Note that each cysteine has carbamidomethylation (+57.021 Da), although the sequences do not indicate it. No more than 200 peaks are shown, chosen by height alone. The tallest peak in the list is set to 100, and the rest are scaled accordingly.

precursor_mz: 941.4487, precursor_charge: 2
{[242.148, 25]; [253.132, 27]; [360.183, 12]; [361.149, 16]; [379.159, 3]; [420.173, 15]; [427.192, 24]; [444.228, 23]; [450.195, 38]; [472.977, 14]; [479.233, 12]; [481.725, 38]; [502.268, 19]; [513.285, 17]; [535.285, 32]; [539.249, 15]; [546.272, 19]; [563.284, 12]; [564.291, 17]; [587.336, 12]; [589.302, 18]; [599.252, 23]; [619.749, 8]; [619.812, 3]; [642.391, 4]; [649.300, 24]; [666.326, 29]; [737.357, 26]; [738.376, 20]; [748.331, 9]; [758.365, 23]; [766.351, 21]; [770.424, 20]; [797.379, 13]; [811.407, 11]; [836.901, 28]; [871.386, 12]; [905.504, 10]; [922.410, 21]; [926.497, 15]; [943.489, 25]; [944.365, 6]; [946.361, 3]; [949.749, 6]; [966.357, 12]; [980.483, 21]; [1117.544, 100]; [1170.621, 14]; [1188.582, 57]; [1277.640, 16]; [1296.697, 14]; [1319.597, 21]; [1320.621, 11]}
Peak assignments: y(2) (253.13), y(6) (758.37), y(9) (1117.54), y(10) (1188.58), y(11) (1319.60), b(3) (379.16), b(4) (450.20), b(5) (563.28), b(3)-H2O (361.15), b(7)-NH3 (748.33), b(9)-H2O (943.49), a(5) (535.29), internal-QALM (444.23)
Call: YSQALMAPVYEGYRPH
Estimated confidence: 90%
Modified residues: none; Formula: C86H124N22O24S; Intensity explained: 37%; Bond coverage: 7 of 15; Taxon: Homo sapiens; Observed mass: 1880.883 Da; Cleavage: one end was not made by the enzyme

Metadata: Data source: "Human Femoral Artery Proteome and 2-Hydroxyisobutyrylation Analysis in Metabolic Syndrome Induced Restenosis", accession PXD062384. The origin of the sample is Homo sapiens. The digest was prepared with trypsin. The instrument in this experiment was timsTOF Pro. Fragments with a clear isotope pattern were recalculated as singly charged ions.